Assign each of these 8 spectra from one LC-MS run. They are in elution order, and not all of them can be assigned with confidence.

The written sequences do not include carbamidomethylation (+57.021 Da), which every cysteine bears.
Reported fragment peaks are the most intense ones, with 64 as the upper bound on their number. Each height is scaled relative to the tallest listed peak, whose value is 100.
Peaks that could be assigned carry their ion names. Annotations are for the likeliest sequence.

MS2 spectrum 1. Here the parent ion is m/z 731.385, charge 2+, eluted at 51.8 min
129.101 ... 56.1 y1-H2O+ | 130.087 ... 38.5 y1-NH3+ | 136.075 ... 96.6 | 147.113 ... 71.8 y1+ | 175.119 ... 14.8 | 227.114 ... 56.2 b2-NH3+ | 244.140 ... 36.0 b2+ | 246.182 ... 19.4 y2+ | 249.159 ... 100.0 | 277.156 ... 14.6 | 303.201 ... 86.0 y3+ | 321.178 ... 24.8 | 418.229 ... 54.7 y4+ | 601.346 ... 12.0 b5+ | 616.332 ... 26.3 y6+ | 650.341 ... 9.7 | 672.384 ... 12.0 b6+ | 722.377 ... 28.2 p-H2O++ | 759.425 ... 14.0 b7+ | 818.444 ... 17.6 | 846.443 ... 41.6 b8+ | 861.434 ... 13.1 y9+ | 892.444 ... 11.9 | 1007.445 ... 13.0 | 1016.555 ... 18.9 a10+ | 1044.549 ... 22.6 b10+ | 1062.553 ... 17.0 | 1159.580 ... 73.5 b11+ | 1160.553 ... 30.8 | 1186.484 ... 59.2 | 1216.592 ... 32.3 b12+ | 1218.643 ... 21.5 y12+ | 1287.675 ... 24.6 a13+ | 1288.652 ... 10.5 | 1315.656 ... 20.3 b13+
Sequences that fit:
* SRPFIASSPTN[Deamidated]GVK (prob. 0.99)

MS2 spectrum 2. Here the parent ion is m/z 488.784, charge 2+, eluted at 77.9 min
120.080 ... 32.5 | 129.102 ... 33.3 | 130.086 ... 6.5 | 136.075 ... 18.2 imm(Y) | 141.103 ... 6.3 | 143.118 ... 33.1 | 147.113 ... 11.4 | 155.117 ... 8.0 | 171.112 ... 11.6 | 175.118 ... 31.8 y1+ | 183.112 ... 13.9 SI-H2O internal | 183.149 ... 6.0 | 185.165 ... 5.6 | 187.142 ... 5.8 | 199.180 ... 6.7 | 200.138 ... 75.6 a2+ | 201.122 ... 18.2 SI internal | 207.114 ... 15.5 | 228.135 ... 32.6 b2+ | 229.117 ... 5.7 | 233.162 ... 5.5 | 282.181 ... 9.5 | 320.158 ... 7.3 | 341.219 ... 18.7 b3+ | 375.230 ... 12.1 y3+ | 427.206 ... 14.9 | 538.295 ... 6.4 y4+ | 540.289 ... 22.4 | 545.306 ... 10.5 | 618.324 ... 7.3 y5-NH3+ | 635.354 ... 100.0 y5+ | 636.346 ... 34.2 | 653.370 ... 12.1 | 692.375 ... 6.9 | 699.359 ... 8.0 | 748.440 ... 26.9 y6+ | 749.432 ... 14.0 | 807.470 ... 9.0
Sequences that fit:
* NLLPYSIR isolated at M+1 (prob. 0.99)

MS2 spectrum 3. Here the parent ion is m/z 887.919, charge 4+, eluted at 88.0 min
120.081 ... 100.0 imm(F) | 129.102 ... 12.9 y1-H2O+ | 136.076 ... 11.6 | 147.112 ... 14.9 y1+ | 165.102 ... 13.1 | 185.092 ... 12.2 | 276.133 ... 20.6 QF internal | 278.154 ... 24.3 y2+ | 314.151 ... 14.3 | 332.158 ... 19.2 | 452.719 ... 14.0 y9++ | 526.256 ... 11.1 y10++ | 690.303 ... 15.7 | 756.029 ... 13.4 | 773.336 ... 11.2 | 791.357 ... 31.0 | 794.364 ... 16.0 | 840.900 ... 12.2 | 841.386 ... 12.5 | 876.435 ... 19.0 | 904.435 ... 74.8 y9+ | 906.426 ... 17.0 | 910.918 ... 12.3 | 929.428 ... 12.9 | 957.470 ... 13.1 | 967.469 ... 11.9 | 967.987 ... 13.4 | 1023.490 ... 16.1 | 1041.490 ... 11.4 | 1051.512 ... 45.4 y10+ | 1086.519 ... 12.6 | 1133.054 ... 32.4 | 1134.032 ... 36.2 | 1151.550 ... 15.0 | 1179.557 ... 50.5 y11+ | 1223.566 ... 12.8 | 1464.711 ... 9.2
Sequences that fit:
* MMDPRVLHHMGGMAGLQSMMRQFQQGAAGNMK isolated at M+2 (prob. 0.55)

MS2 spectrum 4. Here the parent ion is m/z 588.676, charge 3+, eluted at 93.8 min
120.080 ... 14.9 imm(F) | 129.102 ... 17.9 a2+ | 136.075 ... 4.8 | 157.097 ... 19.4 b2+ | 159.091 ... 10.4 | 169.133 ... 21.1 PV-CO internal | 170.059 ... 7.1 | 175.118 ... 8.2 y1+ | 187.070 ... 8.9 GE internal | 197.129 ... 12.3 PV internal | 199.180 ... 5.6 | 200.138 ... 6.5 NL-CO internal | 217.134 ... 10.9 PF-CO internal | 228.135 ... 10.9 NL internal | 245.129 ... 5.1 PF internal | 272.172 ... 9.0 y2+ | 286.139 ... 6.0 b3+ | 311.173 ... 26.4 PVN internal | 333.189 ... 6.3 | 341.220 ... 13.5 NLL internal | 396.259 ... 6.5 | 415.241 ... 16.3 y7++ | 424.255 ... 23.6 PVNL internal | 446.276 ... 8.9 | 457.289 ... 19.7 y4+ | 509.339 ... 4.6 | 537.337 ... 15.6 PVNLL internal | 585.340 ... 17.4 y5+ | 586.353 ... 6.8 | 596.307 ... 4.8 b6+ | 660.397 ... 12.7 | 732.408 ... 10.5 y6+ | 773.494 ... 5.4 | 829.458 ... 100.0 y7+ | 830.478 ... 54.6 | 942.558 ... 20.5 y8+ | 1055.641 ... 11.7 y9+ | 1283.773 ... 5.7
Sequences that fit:
* VGEPVNLLIPFQGKPR (prob. 0.99)

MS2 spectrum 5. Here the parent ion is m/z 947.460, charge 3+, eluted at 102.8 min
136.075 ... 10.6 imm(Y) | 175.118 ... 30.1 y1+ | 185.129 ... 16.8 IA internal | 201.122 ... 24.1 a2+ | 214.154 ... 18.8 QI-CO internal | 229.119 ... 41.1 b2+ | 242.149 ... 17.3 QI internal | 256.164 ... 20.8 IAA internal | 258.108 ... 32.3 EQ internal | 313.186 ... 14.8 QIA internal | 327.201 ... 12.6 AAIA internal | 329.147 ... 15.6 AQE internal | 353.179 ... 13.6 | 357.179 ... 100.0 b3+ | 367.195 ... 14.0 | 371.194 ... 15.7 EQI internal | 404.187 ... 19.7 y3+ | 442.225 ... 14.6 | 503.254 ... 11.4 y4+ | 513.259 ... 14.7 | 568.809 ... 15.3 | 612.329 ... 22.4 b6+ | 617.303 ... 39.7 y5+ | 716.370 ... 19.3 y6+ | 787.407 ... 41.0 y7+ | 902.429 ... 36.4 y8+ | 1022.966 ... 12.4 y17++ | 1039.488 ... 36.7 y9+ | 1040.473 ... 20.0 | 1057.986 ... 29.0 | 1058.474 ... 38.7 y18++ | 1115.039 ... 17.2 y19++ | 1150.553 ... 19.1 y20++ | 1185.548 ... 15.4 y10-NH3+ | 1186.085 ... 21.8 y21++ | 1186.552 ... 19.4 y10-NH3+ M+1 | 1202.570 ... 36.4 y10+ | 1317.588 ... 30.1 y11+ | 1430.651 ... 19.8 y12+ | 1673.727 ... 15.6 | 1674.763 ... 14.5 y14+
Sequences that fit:
* VEQIAAIAQELN[Deamidated]ELDYHDAVNVNDR (prob. 0.80)
* VEQIAAIAQ[Deamidated]ELNELDYHDAVNVNDR (prob. 0.15)
Localization is not certain.

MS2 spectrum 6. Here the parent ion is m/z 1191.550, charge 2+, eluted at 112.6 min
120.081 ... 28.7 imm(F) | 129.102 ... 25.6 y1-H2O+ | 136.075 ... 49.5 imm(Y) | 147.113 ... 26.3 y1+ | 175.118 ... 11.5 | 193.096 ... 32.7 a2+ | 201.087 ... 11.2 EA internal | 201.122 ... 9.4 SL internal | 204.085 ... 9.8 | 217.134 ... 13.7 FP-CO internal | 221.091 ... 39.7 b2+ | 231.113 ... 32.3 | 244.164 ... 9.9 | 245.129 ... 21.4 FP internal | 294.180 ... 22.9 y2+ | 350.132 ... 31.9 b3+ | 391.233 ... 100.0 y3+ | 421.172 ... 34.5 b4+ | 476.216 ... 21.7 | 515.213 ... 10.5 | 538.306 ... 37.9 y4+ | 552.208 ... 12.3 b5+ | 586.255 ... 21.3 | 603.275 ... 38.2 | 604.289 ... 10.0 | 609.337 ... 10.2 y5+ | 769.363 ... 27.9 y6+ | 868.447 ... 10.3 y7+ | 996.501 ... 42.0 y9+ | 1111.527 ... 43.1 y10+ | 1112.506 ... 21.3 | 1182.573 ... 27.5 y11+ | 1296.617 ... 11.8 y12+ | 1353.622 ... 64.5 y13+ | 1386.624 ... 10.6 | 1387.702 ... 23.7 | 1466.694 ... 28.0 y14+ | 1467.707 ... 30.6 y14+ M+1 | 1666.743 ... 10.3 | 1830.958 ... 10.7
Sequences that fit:
* GYEAMYSLLGNAN[Deamidated]GAVCAFPFK isolated at M+1 (prob. 0.90)

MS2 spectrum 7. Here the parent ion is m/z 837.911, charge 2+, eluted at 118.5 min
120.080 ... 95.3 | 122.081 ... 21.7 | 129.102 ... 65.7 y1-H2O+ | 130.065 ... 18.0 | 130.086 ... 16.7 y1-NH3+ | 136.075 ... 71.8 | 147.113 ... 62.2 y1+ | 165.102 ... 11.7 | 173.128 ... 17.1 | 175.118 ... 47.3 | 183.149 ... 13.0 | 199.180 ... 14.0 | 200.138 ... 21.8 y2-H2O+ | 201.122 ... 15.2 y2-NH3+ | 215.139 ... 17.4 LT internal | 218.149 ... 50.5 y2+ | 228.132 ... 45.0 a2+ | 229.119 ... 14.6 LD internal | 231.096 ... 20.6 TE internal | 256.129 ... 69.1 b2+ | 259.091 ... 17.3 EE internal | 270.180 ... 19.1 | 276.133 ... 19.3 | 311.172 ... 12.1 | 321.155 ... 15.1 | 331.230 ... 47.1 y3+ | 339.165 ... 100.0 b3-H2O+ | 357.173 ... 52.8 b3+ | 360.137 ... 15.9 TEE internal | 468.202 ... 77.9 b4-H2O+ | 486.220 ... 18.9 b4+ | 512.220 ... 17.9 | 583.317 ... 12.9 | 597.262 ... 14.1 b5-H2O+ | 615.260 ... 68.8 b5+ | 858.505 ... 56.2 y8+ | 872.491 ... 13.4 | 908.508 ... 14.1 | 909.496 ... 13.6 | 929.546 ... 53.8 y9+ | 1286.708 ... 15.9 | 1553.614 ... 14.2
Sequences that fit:
* [Formyl]-NLTEEMAGLDEIIAK (prob. 0.90)

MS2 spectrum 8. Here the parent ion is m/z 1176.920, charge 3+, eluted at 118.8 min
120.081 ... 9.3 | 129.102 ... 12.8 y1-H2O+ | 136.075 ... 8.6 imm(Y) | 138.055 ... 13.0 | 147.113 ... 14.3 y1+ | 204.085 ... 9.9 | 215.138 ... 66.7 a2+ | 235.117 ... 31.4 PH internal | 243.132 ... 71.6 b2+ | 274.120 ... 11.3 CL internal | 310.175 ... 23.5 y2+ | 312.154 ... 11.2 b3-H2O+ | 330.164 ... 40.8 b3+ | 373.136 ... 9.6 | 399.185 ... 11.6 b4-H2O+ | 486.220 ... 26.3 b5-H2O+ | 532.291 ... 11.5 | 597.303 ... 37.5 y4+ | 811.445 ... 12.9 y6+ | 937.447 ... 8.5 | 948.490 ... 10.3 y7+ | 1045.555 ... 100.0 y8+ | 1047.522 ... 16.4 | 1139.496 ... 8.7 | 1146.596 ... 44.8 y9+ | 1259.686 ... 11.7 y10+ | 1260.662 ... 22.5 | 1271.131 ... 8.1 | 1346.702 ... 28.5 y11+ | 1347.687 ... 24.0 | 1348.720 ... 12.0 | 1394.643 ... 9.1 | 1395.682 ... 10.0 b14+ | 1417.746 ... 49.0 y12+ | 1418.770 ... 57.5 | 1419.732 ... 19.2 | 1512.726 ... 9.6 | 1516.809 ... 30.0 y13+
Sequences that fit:
* IESSSPSLAN[Deamidated]GHTLDLNCLVASLTPHTITWYK isolated at M+2 (prob. 0.60)
* IESSSPSLANGHTLDLNCLVASLTPHTITWYK isolated at M+3 (prob. 0.20)
* IESSSPSLANGHTLDLN[Deamidated]CLVASLTPHTITWYK isolated at M+2 (prob. 0.10)
The 1 Da shift has two readings: isotope or deamidation.

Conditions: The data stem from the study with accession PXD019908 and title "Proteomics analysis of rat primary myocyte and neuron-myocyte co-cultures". Sample: Rattus norvegicus. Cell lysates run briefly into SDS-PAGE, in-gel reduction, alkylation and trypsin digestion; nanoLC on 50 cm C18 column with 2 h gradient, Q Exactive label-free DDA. The peptides come from proteins digested with trypsin. Spectra were acquired on Q Exactive.